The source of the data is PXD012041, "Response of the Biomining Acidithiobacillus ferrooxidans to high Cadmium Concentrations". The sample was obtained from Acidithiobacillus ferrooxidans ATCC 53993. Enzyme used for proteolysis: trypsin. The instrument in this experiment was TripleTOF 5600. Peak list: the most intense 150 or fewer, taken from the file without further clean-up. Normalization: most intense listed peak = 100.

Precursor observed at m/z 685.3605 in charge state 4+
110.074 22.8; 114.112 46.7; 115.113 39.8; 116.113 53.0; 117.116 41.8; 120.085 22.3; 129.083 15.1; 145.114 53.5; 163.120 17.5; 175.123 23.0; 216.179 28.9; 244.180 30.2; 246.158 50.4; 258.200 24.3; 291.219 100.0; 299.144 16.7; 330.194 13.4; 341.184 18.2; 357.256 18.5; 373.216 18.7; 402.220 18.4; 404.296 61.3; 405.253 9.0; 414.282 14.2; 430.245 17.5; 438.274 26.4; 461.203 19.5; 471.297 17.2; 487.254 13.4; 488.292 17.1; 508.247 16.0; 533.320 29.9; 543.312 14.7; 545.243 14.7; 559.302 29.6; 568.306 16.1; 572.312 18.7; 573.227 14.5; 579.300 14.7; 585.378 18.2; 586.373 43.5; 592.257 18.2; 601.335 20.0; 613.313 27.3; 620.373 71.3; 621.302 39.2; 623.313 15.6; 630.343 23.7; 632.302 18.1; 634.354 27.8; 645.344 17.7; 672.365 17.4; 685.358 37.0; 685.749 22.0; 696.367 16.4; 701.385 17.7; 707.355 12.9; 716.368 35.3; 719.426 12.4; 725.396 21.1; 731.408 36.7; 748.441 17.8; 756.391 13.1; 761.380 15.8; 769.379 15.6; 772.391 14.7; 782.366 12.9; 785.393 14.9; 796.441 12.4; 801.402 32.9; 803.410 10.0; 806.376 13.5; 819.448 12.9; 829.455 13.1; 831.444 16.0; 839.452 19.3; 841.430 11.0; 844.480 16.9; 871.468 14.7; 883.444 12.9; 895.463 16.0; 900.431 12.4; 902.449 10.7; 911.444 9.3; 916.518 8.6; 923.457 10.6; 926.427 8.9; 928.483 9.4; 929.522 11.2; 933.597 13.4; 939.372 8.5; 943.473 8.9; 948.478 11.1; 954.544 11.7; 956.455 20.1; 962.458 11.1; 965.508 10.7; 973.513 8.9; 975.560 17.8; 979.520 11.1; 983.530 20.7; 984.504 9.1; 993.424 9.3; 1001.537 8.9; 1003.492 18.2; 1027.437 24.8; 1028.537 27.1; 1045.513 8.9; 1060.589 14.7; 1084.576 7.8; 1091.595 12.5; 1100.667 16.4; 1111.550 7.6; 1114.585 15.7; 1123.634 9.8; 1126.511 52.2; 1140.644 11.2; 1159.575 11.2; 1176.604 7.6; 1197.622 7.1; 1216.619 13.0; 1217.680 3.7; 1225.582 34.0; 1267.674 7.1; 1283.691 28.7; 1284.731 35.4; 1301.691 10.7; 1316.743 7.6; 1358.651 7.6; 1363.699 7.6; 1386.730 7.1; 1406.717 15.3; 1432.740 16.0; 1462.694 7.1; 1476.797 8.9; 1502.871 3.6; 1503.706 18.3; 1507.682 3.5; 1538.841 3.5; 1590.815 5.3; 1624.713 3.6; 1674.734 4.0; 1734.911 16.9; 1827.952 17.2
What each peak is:
tag reporter 114.112
tag reporter 115.113
tag reporter 116.113
tag reporter 117.116
y(1) 291.219
b(2) 357.256
y(2) 404.296
b(4) 585.378
y(4) 620.373
y(11)²⁺ 645.344
b(10)²⁺ 725.396
y(5)-NH3 731.408
y(5) 748.441
y(13)²⁺ 769.379
b(12)²⁺ 839.452
b(7) 1100.667
y(10)-NH3 1159.575
y(10) 1176.604
b(9)-H2O 1284.731
b(10)-NH3 1432.740
b(13) 1734.911
Matches:
* (itraq4)-IVIDK(itraq4)ENTTM(ox)IDGAGQQSEIK(itraq4): 0.99
Mods: an iTRAQ 4-plex tag on the N-terminus, an iTRAQ 4-plex tag on K5, oxidation on M10 and an iTRAQ 4-plex tag on K21 | Monoisotopic mass: 2737.4533 Da | Mass error: -14.8 ppm | Intensity explained: 25% | Bonds covered: 12 of 20 | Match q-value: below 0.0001 | Source protein: Chaperonin GroEL (groEL, B5EN19) | Observed mass: 2737.413 Da | Residues whose order the peaks leave open: I1-V2, I3-D4, K5-N7, T9-M10, A14-Q16, S18-E19